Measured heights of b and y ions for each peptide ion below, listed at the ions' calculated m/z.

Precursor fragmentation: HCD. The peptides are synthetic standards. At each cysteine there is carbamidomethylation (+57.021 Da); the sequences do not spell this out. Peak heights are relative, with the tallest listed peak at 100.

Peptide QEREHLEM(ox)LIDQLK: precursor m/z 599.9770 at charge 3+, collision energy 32
680.311/100 [b5]
535.240/79 [b8++]
461.723/61 [b7++]
705.838/56 [b11++]
340.659/51 [b5++]
591.782/51 [b9++]
147.113/46 [y1]
616.366/45 [y5]
729.451/35 [y6]
397.201/32 [b6++]
503.282/32 [y4]
876.486/28 [y7]
1005.529/23 [y8]
388.255/22 [y3]
260.197/21 [y2]
793.395/21 [b6]
769.867/18 [b12++]
648.324/15 [b10++]
922.438/15 [b7]
543.252/9 [b4]
414.210/2 [b3]
438.747/2 [y7++]
628.339/2 [y10++]
826.409/2 [b13++]
835.433/2 [y13++]
1118.613/2 [y9]
1410.668/2 [b11]

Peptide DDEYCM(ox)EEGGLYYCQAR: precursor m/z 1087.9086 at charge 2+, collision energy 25
1087.499/100 [y9]
860.372/52 [y6]
697.309/45 [y5]
534.245/36 [y4]
1216.542/34 [y10]
1345.584/25 [y11]
826.829/21 [y13++]
360.104/18 [b3]
1492.620/18 [y12]
1030.477/16 [y8]
908.360/15 [y14++]
374.215/12 [y3]
973.456/12 [y7]
1652.650/12 [y13]
246.156/11 [y2]
175.119/8 [y1]
959.276/8 [b7]
523.167/7 [b4]
683.198/7 [b5]
830.233/6 [b6]
1202.361/6 [b10]
231.061/5 [b2]
1478.509/5 [b12]
1145.340/4 [b9]
1641.572/2 [b13]

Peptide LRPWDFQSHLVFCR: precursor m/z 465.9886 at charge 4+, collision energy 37
694.370/100 [y5]
581.286/96 [y4]
668.352/67 [b5]
482.218/61 [y3]
270.192/51 [b2]
175.119/39 [y1]
918.461/33 [y7]
831.429/32 [y6]
335.150/24 [y2]
416.218/23 [y6++]
515.759/13 [b8++]
459.734/12 [y7++]
553.325/12 [b4]
583.288/11 [y13+++]
597.298/5 [y9++]
1030.510/4 [b8]
1046.520/4 [y8]
472.243/3 [b7++]
584.288/3 [b9++]
654.811/3 [y10++]
815.420/3 [b6]

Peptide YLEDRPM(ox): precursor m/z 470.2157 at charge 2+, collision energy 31
663.277/100 [y5]
776.361/36 [y6]
534.234/22 [y4]
263.106/9 [y2]
277.155/9 [b2]
419.207/6 [y3]
677.325/2 [b5]

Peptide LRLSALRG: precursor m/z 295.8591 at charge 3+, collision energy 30
345.224/100 [y3]
416.262/65 [y4]
270.192/61 [b2]
386.743/42 [y7++]
503.294/31 [y5]
232.140/25 [y2]
470.309/20 [b4]
616.378/11 [y6]
383.277/10 [b3]

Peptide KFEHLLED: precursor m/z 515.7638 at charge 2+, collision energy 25
449.245/100 [b7++]
768.440/46 [b6]
655.356/25 [b5]
263.087/21 [y2]
384.724/18 [b6++]
542.272/13 [b4]
376.171/10 [y3]
902.425/10 [y7]
134.045/9 [y1]
626.314/7 [y5]
328.182/6 [b5++]
897.483/6 [b7]
405.213/5 [b3]
755.357/4 [y6]
489.255/3 [y4]
276.171/1 [b2]